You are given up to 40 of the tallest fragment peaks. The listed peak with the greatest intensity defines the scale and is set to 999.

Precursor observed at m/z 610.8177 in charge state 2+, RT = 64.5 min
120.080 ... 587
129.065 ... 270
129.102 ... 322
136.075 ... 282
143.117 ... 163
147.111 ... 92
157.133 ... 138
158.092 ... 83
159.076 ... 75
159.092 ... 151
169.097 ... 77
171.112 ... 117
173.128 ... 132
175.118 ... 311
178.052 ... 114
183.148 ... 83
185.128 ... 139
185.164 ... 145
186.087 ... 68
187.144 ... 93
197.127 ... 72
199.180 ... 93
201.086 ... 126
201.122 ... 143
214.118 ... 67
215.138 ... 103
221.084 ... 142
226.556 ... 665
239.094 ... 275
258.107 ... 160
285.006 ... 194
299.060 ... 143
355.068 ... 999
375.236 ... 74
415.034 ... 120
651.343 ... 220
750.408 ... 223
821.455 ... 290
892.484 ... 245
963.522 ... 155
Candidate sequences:
  GAEAAAVFESLR (0.99)
Modified residues: none | Mass error: +0.9 ppm | Share of listed intensity explained: 34% | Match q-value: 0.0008 | Residues whose order the peaks leave open: G1-A2, F8-E9, S10-L11
Fragment matches:
120.080 ... 587 imm F
129.065 ... 270 b2+
129.102 ... 322 unassigned
136.075 ... 282 unassigned
143.117 ... 163 unassigned
147.111 ... 92 unassigned
157.133 ... 138 unassigned
158.092 ... 83 y1-NH3+
159.076 ... 75 unassigned
159.092 ... 151 unassigned
169.097 ... 77 unassigned
171.112 ... 117 unassigned
173.128 ... 132 unassigned
175.118 ... 311 y1+
178.052 ... 114 unassigned
183.148 ... 83 unassigned
185.128 ... 139 unassigned
185.164 ... 145 unassigned
186.087 ... 68 unassigned
187.144 ... 93 unassigned
197.127 ... 72 unassigned
199.180 ... 93 unassigned
201.086 ... 126 unassigned
201.122 ... 143 unassigned
214.118 ... 67 internal AAA
215.138 ... 103 unassigned
221.084 ... 142 unassigned
226.556 ... 665 unassigned
239.094 ... 275 unassigned
258.107 ... 160 b3+
285.006 ... 194 unassigned
299.060 ... 143 unassigned
355.068 ... 999 unassigned
375.236 ... 74 y3+
415.034 ... 120 unassigned
651.343 ... 220 y5+
750.408 ... 223 y6+
821.455 ... 290 y7+
892.484 ... 245 y8+
963.522 ... 155 y9+

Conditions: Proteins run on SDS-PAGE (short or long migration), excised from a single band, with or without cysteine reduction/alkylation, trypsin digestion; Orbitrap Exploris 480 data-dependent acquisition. Conditions of this sample: material: tomb wall material. Protease used: trypsin. These spectra were measured on Orbitrap Exploris 480.